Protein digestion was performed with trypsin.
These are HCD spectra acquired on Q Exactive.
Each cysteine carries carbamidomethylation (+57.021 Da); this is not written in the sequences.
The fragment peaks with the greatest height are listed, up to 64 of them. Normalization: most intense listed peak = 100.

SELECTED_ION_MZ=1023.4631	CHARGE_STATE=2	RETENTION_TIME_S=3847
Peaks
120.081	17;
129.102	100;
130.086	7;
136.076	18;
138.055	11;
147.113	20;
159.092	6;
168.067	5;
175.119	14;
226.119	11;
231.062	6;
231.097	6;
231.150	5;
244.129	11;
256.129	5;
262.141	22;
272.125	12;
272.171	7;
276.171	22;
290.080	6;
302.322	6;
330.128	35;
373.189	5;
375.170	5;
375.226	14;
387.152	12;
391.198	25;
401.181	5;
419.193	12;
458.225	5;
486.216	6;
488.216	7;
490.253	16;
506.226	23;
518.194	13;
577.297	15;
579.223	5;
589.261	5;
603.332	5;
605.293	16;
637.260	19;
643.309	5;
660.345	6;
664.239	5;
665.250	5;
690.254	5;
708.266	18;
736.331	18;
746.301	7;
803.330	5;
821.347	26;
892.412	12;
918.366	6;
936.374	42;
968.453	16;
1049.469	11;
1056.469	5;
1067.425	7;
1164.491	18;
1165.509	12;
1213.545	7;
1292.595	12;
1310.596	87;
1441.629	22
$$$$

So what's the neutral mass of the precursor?
With 1.00728 as the proton mass, (m/z − 1.00728) × 2 = 2044.912 Da.

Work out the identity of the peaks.
147.113 = y1 +K | 262.141 = y2 +D | 375.226 = y3 +L | 490.253 = y4 +D | 603.332 = y5 +I | 892.412 = y7 +CE | 1213.545 = y10 +GTY | 1310.596 = y11 +P | 1441.629 = y12 +M | 276.171 = b2 +FK | 391.198 = b3 +D | 506.226 = b4 +D | 605.293 = b5 +V | 736.331 = b6 +M | 129.102 = y1-H2O | 130.086 = y1-NH3 | 244.129 = y2-H2O | 1292.595 = y11-H2O | 373.189 = b3-H2O | 488.216 = b4-H2O | 577.297 = a5 | 231.062 = int(DD) | 256.129 = int(PGT) | 290.080 = int(CE) | 330.128 = int(DDV) | 419.193 = int(PGTY) | 458.225 = int(KDDV) | 518.194 = int(CEID) | 579.223 = int(PGTYC) | 708.266 = int(PGTYCE) | 120.081 = immonium F | 136.076 = immonium Y

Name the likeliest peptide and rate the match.
FKDDVMPGTYCEIDLDK 99%

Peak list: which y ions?
y1, y2, y3, y4, y5, y7, y10, y11 and y12.

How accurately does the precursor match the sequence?
m/z (calc) = 1023.4634; error = -0.3 ppm.

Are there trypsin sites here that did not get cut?
After K2; 1 in total.